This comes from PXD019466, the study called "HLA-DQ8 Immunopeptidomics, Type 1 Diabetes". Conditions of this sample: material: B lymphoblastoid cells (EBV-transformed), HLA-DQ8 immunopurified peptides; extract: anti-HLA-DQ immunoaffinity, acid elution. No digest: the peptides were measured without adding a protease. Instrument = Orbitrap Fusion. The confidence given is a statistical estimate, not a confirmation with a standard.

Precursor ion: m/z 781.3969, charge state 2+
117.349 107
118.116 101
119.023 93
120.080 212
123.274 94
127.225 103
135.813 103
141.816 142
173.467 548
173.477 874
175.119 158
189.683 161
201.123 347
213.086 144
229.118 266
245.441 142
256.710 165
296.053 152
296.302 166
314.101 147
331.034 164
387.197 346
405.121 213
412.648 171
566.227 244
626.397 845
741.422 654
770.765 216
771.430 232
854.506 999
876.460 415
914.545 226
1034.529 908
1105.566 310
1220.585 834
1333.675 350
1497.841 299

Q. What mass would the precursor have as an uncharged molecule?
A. 1560.779 Da, obtained as 2 × (m/z − 1.00728).

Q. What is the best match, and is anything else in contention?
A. {"DLLDAGTYVNIPDR": "99%"}

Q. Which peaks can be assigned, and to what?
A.
ion	m/z
y1	175.119
a2	201.123
b2	229.118
y3	387.197
y7	876.460
y9	1034.529
y10	1105.566
y11	1220.585
y12	1333.675

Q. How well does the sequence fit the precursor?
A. The mass error is +0.6 ppm, as the calculated m/z is 781.3965.